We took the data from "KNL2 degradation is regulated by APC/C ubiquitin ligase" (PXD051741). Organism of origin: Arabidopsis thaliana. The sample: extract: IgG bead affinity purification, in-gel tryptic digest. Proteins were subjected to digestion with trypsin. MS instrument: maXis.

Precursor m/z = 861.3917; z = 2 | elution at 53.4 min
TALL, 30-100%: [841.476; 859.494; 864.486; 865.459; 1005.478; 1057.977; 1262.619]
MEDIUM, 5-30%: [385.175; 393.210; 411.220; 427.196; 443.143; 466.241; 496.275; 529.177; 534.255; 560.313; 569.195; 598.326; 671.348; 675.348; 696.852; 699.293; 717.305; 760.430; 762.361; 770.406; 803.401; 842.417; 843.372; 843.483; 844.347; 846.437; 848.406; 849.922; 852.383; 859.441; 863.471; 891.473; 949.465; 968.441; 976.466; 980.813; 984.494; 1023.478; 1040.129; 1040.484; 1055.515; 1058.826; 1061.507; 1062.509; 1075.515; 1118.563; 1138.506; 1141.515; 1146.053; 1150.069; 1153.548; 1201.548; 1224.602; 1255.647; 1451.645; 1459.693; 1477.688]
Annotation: {"y4": 560.313, "y5 +D": 675.348, "y8 +GSW": 1005.478, "y9 +I": 1118.563, "y11 +SG": 1262.619, "b7": 717.305, "b4-NH3": 443.143, "b7-H2O": 699.293, "precursor-H2O 2+": 852.383}
Match: QDSESGIGSWDWNLK
Conf.: 90%
Monoisotopic mass: 1720.7693 Da; Backbone bonds with an ion: 5 of 14; Neutral mass: 1720.769 Da